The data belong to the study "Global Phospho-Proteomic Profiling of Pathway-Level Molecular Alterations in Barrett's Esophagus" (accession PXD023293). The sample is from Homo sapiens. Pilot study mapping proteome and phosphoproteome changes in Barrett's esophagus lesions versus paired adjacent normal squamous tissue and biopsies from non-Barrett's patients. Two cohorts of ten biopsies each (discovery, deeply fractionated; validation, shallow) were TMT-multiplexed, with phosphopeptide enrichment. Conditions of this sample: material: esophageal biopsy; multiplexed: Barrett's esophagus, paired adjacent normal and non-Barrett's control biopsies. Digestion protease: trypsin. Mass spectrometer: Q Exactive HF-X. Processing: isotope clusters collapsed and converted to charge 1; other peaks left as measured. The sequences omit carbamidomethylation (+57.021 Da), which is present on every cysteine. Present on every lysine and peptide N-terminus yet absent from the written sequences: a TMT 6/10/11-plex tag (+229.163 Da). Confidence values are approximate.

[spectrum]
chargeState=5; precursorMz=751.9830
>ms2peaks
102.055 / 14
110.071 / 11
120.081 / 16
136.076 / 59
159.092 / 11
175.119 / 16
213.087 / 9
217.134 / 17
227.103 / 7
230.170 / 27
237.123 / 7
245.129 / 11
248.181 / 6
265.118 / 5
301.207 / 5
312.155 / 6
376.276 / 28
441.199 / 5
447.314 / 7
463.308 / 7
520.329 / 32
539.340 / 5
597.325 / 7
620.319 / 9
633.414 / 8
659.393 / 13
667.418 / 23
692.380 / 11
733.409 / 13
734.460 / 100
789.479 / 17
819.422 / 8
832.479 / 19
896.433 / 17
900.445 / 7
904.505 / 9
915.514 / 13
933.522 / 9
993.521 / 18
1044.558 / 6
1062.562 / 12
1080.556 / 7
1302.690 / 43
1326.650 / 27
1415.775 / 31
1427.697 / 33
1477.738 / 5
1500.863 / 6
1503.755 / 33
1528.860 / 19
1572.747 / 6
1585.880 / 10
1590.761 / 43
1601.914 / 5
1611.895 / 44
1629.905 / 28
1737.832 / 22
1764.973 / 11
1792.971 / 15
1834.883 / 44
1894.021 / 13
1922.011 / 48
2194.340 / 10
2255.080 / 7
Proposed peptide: AIYDIERPDLITYEPFYTSGYDDKQER
Confidence: near certain
Close rivals: none
Precursor error: +0.4 ppm
Intensity explained: 59%
Bonds covered: 15 of 26
Protein: Actin-binding LIM protein 1 (ABLIM1, O14639)
Species: Homo sapiens
Observed mass: 3754.879 Da
Residues the ladder does not order: I2-D4, I5-D9, S19-D22, K24-E26
Peaks accounted for: 175.12 y1 +R | 789.48 y4 +KQE | 904.51 y5 +D | 1326.65 y9 | 1427.70 y10 +T | 1590.76 y11 +Y | 1737.83 y12 +F | 1834.88 y13 +P | 301.21 b1 +A | 692.38 b4 +IYD | 1302.69 b9 | 1415.78 b10 +L | 1528.86 b11 +I | 1629.91 b12 +T | 1792.97 b13 +Y | 1922.01 b14 +E | 1572.75 y11-H2O | 1611.90 b12-H2O | 1500.86 a11 | 1601.91 a12 | 1764.97 a13 | 1894.02 a14 | 213.09 int. PD | 217.13 int. PF-CO | 227.10 int. EP | 237.12 int. TY-CO | 245.13 int. PF | 265.12 int. TY | 102.06 imm(E) | 120.08 imm(F) | 136.08 imm(Y) | 230.17 intact tag